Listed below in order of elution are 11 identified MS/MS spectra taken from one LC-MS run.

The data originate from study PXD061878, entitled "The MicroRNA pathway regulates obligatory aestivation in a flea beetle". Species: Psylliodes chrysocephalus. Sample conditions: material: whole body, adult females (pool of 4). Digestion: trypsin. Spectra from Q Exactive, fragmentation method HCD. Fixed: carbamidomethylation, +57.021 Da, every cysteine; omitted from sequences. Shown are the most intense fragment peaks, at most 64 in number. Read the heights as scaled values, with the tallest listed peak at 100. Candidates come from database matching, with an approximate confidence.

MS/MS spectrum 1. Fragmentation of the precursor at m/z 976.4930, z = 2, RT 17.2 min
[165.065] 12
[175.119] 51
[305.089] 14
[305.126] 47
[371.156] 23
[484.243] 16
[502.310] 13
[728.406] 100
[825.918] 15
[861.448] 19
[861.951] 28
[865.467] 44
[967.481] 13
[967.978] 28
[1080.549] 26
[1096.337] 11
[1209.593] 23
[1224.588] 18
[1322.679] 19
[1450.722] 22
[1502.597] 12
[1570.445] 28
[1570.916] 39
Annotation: 175.119 -> y1; 371.156 -> b4-18; 484.243 -> b5-18; 502.310 -> y4; 728.406 -> y6; 825.918 -> y14^2+; 861.448 -> y15^2+; 861.951 -> y15^2+ M+1; 865.467 -> y7; 967.481 -> precursor-18^2+; 967.978 -> precursor-17^2+; 1080.549 -> y9; 1209.593 -> y10; 1224.588 -> b11; 1322.679 -> y11; 1450.722 -> y12
Putative IDs: {"TEASIQLESQHPEAQKR": 0.99}
Modifications: none

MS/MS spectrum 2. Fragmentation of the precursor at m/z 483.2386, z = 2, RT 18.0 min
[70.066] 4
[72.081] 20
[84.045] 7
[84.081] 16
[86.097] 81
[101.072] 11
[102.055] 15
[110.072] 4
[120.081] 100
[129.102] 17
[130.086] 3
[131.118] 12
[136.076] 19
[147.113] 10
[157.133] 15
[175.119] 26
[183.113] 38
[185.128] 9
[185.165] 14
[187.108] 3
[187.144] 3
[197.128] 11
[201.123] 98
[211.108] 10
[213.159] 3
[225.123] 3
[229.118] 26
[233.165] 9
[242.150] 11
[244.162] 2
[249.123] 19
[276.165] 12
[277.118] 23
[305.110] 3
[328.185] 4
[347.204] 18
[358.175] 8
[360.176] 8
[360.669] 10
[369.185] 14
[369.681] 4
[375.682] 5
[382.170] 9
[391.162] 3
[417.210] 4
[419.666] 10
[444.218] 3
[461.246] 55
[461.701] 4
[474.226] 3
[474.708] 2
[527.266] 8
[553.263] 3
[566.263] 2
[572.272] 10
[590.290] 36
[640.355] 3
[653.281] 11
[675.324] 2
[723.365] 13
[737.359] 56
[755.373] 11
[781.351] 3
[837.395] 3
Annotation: 72.081 -> V immonium; 84.045 -> E-18 immonium; 102.055 -> a1; 120.081 -> F immonium; 175.119 -> y1; 201.123 -> a2; 211.108 -> b2-18; 229.118 -> b2; 249.123 -> int. FE-28; 276.165 -> y2; 277.118 -> int. FE; 347.204 -> y3; 358.175 -> b3-18; 360.176 -> y6-18^2+; 360.669 -> y6-17^2+; 369.185 -> y6^2+; 391.162 -> int. FEN; 444.218 -> y4-17; 461.246 -> y4; 590.290 -> y5; 737.359 -> y6
Putative IDs: {"EVFENATR": 0.99}
Modifications: none

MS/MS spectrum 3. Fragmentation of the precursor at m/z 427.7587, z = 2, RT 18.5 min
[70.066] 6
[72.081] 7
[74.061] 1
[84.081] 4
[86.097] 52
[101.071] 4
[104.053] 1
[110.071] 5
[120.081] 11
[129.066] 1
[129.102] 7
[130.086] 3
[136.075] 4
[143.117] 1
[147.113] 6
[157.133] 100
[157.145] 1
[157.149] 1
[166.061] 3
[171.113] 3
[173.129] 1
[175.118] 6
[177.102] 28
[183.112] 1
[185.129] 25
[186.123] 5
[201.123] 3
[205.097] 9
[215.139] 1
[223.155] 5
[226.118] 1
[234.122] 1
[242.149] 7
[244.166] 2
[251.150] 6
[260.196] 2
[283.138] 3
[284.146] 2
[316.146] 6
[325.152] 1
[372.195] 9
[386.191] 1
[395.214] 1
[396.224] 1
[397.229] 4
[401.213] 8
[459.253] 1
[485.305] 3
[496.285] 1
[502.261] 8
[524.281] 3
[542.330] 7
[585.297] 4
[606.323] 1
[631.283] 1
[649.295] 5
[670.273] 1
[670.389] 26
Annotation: 70.066 -> P immonium; 84.081 -> K-17 immonium; 86.097 -> L/I immonium; 101.071 -> Q immonium; 129.066 -> int. GA; 129.102 -> y1-18; 130.086 -> y1-17; 143.117 -> int. IG-28; 147.113 -> y1; 157.133 -> a2; 171.113 -> int. IG; 185.129 -> b2; 226.118 -> int. PQ; 242.149 -> b3; 260.196 -> y2; 283.138 -> int. GPQ; 396.224 -> int. GPQI; 485.305 -> y4; 542.330 -> y5; 670.389 -> y7
Putative IDs: {"AIGAGPQIK": 0.99}
Modifications: none

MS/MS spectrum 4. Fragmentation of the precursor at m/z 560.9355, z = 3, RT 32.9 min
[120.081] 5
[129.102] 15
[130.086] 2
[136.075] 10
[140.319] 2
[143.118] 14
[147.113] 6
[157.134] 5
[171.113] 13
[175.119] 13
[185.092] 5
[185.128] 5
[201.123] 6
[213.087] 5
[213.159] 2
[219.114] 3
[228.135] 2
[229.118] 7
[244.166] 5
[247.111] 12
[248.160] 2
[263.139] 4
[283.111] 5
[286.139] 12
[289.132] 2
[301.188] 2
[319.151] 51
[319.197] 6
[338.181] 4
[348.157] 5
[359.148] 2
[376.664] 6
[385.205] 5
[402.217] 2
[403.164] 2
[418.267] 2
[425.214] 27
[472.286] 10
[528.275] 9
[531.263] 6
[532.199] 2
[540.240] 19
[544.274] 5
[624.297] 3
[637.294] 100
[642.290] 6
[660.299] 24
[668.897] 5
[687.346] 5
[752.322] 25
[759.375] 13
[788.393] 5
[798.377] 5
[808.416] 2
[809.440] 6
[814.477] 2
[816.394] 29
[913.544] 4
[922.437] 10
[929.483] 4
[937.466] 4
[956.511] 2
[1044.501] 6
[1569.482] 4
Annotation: 136.075 -> Y immonium; 143.118 -> int. GL-28; 171.113 -> int. GL; 175.119 -> y1; 185.092 -> int. DP-28; 201.123 -> int. EV-28; 213.087 -> int. DP; 229.118 -> int. EV; 286.139 -> int. EVG; 289.132 -> b2; 319.151 -> y5^2+; 338.181 -> y2; 376.664 -> y6^2+; 385.205 -> int. VGLD; 402.217 -> b3; 403.164 -> int. CLE; 425.214 -> y3; 531.263 -> b4; 540.240 -> y4; 637.294 -> y5; 642.290 -> b5-18; 660.299 -> b5; 752.322 -> y6; 759.375 -> b6; 788.393 -> a7; 798.377 -> b7-18; 816.394 -> b7; 922.437 -> y8; 929.483 -> b8; 1044.501 -> b9
Putative IDs: {"KCLEEVGLDPDSYR": 0.99}
Modifications: only the fixed ones

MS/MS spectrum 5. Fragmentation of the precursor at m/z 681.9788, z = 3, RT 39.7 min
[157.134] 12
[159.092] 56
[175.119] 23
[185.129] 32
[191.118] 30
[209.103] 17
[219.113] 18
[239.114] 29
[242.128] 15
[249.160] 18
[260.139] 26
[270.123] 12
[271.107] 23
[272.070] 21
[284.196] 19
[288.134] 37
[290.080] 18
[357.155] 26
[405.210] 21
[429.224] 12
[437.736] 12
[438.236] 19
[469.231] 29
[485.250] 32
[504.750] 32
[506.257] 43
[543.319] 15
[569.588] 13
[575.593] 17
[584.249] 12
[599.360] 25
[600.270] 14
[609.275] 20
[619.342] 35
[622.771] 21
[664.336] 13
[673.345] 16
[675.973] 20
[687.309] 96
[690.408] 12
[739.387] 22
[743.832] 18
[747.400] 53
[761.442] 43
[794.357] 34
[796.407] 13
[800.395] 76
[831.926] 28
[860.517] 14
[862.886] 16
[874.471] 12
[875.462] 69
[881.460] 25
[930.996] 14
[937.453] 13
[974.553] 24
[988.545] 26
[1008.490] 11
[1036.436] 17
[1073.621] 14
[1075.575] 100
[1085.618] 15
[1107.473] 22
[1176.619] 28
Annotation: 175.119 -> y1; 191.118 -> a2; 219.113 -> b2; 469.231 -> y7^2+; 485.250 -> y3; 504.750 -> y8^2+; 575.593 -> y14^3+; 609.275 -> y15^3+; 622.771 -> b11^2+; 675.973 -> precursor-18^3+; 687.309 -> y5; 743.832 -> y12^2+; 794.357 -> y13^2+; 800.395 -> y6; 862.886 -> y14^2+; 937.453 -> y7; 1008.490 -> y8; 1036.436 -> b9; 1107.473 -> b10
Putative IDs: {"AFTHTAEYDAHISDYFR": 0.99}
Modifications: none
Likely also present: WTSLQQLTTER [z=2] - 288.134 -> b2; 405.210 -> y3; 506.257 -> y4; 619.342 -> y5; 747.400 -> y6; 875.462 -> y7; 988.545 -> y8; 1075.575 -> y9; 1176.619 -> y10

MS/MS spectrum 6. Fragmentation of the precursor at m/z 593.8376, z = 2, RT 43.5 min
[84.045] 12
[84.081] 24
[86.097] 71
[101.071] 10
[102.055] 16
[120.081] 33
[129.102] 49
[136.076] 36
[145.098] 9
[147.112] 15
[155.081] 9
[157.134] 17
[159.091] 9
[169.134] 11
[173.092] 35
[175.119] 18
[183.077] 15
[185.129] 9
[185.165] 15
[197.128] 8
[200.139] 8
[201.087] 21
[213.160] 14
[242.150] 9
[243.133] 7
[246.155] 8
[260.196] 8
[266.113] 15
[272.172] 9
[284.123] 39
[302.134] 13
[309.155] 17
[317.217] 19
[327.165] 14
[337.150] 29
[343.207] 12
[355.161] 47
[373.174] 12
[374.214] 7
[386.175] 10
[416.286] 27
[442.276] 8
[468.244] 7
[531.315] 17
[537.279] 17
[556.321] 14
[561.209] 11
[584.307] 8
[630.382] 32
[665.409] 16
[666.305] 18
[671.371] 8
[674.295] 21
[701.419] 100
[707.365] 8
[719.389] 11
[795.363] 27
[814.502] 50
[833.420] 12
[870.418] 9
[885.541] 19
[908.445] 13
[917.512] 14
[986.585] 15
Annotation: 84.045 -> E-18 immonium; 84.081 -> K-17 immonium; 86.097 -> L/I immonium; 102.055 -> a1; 129.102 -> y1-18; 147.112 -> y1; 157.134 -> int. AI-28; 173.092 -> a2; 183.077 -> b2-18; 185.129 -> int. AI; 201.087 -> b2; 260.196 -> y2; 284.123 -> b3-18; 302.134 -> b3; 317.217 -> y3; 355.161 -> b4-18; 373.174 -> b4; 416.286 -> y4; 468.244 -> b5-18; 531.315 -> y5; 630.382 -> y6; 701.419 -> y7; 814.502 -> y8; 885.541 -> y9; 986.585 -> y10
Putative IDs: {"EATAIAVDVGLK": 0.99}
Modifications: none

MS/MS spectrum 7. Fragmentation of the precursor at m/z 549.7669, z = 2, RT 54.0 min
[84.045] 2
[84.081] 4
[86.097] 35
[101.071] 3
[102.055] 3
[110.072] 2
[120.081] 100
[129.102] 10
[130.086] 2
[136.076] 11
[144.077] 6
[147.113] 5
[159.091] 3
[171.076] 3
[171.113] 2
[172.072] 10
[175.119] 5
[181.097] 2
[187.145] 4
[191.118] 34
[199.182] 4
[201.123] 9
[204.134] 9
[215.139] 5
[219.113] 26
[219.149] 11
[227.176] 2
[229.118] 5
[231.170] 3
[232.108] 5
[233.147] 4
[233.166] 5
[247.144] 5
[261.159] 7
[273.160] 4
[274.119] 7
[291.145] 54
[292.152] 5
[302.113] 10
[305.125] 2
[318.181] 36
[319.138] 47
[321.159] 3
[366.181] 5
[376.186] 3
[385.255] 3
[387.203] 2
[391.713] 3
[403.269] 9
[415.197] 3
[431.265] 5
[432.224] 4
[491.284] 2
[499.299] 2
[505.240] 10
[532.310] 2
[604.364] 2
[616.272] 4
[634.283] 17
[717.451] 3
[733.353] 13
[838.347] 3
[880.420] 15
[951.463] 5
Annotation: 84.045 -> E-18 immonium; 84.081 -> K-17 immonium; 102.055 -> E immonium; 120.081 -> F immonium; 129.102 -> y1-18; 130.086 -> y1-17; 147.113 -> y1; 159.091 -> W immonium; 191.118 -> a2; 204.134 -> y2; 219.113 -> b2; 318.181 -> int. AFV; 366.181 -> b3; 376.186 -> int. FVE; 415.197 -> int. VEW; 505.240 -> y4; 616.272 -> y5-18; 634.283 -> y5; 733.353 -> y6; 880.420 -> y7; 951.463 -> y8
Putative IDs: {"FAFVEWDGK": 0.99}
Modifications: none

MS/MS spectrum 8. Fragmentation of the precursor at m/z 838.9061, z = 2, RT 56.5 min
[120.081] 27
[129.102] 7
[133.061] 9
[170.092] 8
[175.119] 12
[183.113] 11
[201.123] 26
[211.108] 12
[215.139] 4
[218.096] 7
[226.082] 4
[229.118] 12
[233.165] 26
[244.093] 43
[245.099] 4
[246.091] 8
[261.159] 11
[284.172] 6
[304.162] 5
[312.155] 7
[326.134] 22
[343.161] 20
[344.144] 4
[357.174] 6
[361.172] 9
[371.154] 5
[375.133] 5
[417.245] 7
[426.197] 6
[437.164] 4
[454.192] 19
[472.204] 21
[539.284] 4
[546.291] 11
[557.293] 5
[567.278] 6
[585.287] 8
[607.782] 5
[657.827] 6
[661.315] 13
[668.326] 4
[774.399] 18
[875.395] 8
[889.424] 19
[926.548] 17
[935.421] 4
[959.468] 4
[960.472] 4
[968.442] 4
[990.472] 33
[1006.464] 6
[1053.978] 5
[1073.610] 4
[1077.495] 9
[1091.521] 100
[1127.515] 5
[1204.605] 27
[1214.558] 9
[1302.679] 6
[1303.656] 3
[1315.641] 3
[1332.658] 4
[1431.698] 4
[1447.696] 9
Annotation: 175.119 -> y1; 201.123 -> a2; 211.108 -> b2-18; 215.139 -> int. IT; 229.118 -> b2; 244.093 -> int. DQ; 304.162 -> y2; 326.134 -> b3-18; 343.161 -> int. VDQ; 344.144 -> b3; 357.174 -> int. DQI; 417.245 -> y3; 454.192 -> b4-18; 472.204 -> b4; 546.291 -> y4; 557.293 -> a5; 567.278 -> b5-18; 585.287 -> b5; 657.827 -> y11-18^2+; 661.315 -> y5; 668.326 -> b6-18; 774.399 -> y6; 889.424 -> y7; 990.472 -> y8; 1091.521 -> y9; 1204.605 -> y10; 1315.641 -> y11-17; 1332.658 -> y11; 1447.696 -> y12
Putative IDs: {"EVDQITTDIDELER isolated at M+1": 0.90}
Modifications: none
Likely also present: FLFGNSVSYADVHAACEIEQTR [z=3] - 261.159 -> b2; 935.421 -> y7; 1006.464 -> y8; 1077.495 -> y9; 1214.558 -> y10

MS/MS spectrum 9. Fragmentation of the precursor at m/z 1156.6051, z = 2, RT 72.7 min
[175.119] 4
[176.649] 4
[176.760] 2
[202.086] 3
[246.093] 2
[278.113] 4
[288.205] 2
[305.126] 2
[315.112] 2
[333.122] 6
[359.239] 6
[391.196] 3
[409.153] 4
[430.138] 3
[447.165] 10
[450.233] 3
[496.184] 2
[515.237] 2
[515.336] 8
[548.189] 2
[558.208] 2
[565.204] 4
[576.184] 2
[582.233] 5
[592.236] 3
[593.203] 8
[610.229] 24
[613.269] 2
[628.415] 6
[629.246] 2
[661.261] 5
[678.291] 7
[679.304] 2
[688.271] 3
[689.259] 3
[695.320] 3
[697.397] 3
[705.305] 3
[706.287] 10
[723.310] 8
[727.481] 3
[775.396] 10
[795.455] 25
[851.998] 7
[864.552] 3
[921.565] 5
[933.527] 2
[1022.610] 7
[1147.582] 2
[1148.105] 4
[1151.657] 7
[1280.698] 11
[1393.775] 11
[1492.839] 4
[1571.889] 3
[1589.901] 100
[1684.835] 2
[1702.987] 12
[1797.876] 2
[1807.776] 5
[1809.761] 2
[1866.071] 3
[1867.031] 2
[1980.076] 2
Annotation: 175.119 -> y1; 202.086 -> b2; 246.093 -> int. MN; 278.113 -> int. NY; 288.205 -> y2; 305.126 -> a3; 315.112 -> b3-18; 333.122 -> b3; 359.239 -> y3; 391.196 -> int. NYL; 409.153 -> int. MNY; 430.138 -> b4-17; 447.165 -> b4; 496.184 -> int. SMNY; 515.336 -> y5; 582.233 -> a5; 593.203 -> b5-17; 610.229 -> b5; 628.415 -> y6; 695.320 -> a6; 697.397 -> y13^2+; 705.305 -> b6-18; 706.287 -> b6-17; 723.310 -> b6; 727.481 -> y7; 795.455 -> y15^2+; 851.998 -> y16^2+; 864.552 -> y8; 921.565 -> y9; 933.527 -> y17^2+; 1022.610 -> y10; 1148.105 -> precursor-17^2+; 1151.657 -> y11; 1280.698 -> y12; 1393.775 -> y13; 1492.839 -> y14; 1571.889 -> y15-18; 1589.901 -> y15; 1702.987 -> y16; 1797.876 -> b16; 1866.071 -> y17; 1980.076 -> y18
Putative IDs: {"NSMNYLPVLEETGHVIGVAIR": 0.99}
Modifications: none

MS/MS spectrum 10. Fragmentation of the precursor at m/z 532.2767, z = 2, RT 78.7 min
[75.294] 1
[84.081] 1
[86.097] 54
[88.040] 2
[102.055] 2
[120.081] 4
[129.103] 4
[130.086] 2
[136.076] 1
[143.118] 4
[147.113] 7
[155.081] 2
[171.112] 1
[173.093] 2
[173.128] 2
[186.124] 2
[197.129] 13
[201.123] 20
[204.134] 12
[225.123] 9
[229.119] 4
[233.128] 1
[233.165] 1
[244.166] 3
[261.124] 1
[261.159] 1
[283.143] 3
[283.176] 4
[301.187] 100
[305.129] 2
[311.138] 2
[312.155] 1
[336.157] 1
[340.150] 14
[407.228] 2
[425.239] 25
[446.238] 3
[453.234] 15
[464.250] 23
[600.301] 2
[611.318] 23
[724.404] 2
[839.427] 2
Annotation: 84.081 -> K-17 immonium; 86.097 -> L/I immonium; 88.040 -> D immonium; 120.081 -> F immonium; 129.103 -> y1-18; 130.086 -> y1-17; 136.076 -> Y immonium; 147.113 -> y1; 155.081 -> int. PG; 186.124 -> y2-18; 197.129 -> a2; 201.123 -> int. LD-28; 204.134 -> y2; 225.123 -> b2; 229.119 -> int. LD; 233.128 -> int. YP-28; 233.165 -> int. IF-28; 261.124 -> int. YP; 261.159 -> int. IF; 283.143 -> int. FY-28; 283.176 -> y3-18; 301.187 -> y3; 311.138 -> int. FY; 312.155 -> a3; 340.150 -> b3; 425.239 -> a4; 446.238 -> y4-18; 453.234 -> b4; 464.250 -> y4; 600.301 -> b5; 611.318 -> y5; 724.404 -> y6; 839.427 -> y7
Putative IDs: {"(pyro)-QLDIFYPGK": 0.99}
Modifications: cyclisation to pyroglutamate on the N-terminus

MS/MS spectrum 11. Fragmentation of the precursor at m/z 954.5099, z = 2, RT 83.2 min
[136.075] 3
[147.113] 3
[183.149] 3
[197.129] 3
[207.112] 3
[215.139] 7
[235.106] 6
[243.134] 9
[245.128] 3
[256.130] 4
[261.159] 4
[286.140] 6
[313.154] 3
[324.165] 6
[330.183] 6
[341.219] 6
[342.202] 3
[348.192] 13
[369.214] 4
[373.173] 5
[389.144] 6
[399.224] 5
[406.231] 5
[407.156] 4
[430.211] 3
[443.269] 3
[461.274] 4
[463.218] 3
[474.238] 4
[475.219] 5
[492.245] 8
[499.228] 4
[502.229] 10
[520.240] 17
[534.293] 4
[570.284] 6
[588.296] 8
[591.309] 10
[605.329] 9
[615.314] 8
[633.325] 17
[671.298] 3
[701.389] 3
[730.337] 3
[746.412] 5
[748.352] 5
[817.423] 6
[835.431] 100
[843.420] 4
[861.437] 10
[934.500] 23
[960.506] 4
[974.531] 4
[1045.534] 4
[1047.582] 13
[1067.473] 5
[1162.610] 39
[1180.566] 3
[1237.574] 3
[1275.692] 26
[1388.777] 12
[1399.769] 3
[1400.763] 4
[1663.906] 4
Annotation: 147.113 -> y1; 197.129 -> int. VP; 207.112 -> int. SF-28; 235.106 -> int. SF; 245.128 -> int. PF; 261.159 -> int. FL; 286.140 -> b3; 330.183 -> int. SFL-18; 342.202 -> int. LID; 348.192 -> int. SFL; 373.173 -> b4; 406.231 -> y4; 407.156 -> int. GDSF; 430.211 -> int. PFGGA; 461.274 -> int. SFLI; 463.218 -> int. DSFL; 492.245 -> a5; 502.229 -> b5-18; 520.240 -> b5; 534.293 -> y6; 591.309 -> y7; 605.329 -> a6; 615.314 -> b6-18; 633.325 -> b6; 746.412 -> b7; 817.423 -> y9-18; 835.431 -> y9; 843.420 -> b8-18; 861.437 -> b8; 934.500 -> y10; 974.531 -> b9; 1047.582 -> y11; 1162.610 -> y12; 1275.692 -> y13; 1388.777 -> y14
Putative IDs: {"LGDSFLIDLVPFGGASATK": 0.99}
Modifications: none